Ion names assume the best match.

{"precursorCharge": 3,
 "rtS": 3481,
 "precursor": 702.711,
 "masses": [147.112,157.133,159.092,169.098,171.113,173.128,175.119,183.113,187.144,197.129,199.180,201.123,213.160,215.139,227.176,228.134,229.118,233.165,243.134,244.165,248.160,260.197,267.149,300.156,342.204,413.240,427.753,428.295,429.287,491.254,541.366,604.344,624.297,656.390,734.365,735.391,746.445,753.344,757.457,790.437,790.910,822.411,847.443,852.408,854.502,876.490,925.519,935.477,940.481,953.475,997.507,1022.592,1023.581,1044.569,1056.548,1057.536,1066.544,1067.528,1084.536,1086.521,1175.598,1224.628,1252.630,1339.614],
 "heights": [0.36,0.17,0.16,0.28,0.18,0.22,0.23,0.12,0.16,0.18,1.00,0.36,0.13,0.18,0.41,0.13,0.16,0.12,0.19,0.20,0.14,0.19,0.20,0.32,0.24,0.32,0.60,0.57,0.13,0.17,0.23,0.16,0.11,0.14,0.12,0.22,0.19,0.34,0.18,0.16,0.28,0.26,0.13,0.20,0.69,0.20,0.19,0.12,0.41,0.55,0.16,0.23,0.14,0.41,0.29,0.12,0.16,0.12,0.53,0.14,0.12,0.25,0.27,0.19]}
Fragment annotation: [(147.112, "y1+"), (260.197, "y2+"), (428.295, "y4+"), (541.366, "y5+"), (656.390, "y6+"), (757.457, "y7+"), (854.502, "y8+"), (427.753, "y8++"), (1022.592, "y10+"), (734.365, "y13++"), (790.910, "y14++"), (847.443, "y15++"), (940.481, "y17++"), (227.176, "b2+"), (342.204, "b3+"), (413.240, "b4+"), (790.437, "b7+"), (1084.536, "b9+"), (1252.630, "b11+"), (935.477, "b8-H2O+"), (1066.544, "b9-H2O+"), (199.180, "a2+"), (1056.548, "a9+"), (1224.628, "a11+"), (169.098, "int(PA)"), (201.123, "int(LD-CO)"), (229.118, "int(LD)"), (300.156, "int(LDA)")]
Leading candidate: LLDAILEYMPAPTDIPAIK with a sodium ion in place of a proton (+21.982 Da) (unlocalised)
Reliability: probable
Observed mass: 2105.111 Da

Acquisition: Proteins were subjected to digestion with trypsin.